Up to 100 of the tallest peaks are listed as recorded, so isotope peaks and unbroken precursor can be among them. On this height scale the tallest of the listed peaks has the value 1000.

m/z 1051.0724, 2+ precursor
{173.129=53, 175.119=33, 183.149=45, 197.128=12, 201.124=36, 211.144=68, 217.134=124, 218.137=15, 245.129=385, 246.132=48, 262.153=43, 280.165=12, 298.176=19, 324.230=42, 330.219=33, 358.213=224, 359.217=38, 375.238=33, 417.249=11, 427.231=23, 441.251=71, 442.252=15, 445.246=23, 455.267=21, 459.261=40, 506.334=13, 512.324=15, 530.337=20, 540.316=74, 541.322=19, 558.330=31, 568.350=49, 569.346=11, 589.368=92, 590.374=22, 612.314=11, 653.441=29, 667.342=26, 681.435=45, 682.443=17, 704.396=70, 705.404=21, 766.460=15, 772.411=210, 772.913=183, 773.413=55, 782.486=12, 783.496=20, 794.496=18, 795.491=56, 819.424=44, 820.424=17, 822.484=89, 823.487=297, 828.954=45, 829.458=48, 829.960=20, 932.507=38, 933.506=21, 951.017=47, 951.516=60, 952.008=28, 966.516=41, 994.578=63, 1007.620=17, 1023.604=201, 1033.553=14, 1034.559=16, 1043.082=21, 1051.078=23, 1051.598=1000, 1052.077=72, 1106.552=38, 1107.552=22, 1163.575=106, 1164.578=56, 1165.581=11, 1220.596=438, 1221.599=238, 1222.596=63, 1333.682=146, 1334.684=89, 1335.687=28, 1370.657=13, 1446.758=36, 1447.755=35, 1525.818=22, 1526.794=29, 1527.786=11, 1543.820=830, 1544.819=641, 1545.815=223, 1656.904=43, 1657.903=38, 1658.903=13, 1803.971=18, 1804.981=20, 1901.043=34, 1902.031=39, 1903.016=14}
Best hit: TVPFLPLLGGC[Propionamide]IDDTILSR (prob. 90%)
Modifications: propionamide on C11
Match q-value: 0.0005
Precursor neutral mass: 2100.130 Da
Order taken from the database: T1-V2, T15-I16
Peak labels: 173.129 [a2]; 175.119 [y1]; 183.149 [int LP-28]; 197.128 [int VP]; 201.124 [b2]; 211.144 [int LP]; 217.134 [int PF-28]; 218.137 [int PF-28 M+1]; 245.129 [int PF]; 246.132 [int PF M+1]; 262.153 [y2]; 280.165 [b3-18]; 298.176 [b3]; 324.230 [int LPL]; 358.213 [y3-17]; 359.217 [y3-17 M+1]; 375.238 [y3]; 417.249 [a4]; 427.231 [b4-18]; 445.246 [b4]; 455.267 [int PFLP]; 530.337 [a5]; 540.316 [b5-18]; 541.322 [b5-18 M+1]; 558.330 [b5]; 568.350 [int PFLPL]; 589.368 [y5]; 590.374 [y5 M+1]; 612.314 [int PLLGGC[Propionamide]]; 667.342 [y12^2]; 681.435 [int PFLPLL]; 682.443 [int PFLPLL M+1]; 704.396 [y6]; 705.404 [y6 M+1]; 772.411 [y14^2]; 772.913 [y14^2 M+1]; 773.413 [y14^2 M+2]; 819.424 [y7]; 820.424 [y7 M+1]; 828.954 [y15^2]; 829.458 [y15^2 M+1]; 829.960 [y15^2 M+2]; 932.507 [y8]; 933.506 [y8 M+1]; 951.017 [y17^2]; 951.516 [y17^2 M+1]; 1051.078 [precursor^2]; 1106.552 [y9]; 1107.552 [y9 M+1]; 1163.575 [y10]; 1164.578 [y10 M+1]; 1165.581 [y10 M+2]; 1220.596 [y11]; 1221.599 [y11 M+1]; 1222.596 [y11 M+2]; 1333.682 [y12]; 1334.684 [y12 M+1]; 1335.687 [y12 M+2]; 1446.758 [y13]; 1447.755 [y13 M+1]; 1525.818 [y14-18]; 1526.794 [y14-17]; 1527.786 [y14-17 M+1]; 1543.820 [y14]; 1544.819 [y14 M+1]; 1545.815 [y14 M+2]; 1656.904 [y15]; 1657.903 [y15 M+1]; 1658.903 [y15 M+2]; 1803.971 [y16]; 1804.981 [y16 M+1]

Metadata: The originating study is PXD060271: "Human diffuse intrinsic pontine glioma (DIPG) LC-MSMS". The biological material was derived from Homo sapiens. The sample: material: cells; extract: anti-Flag immunoprecipitation. The proteins underwent trypsin digestion. Recorded with HCD fragmentation (instrument: Q Exactive HF).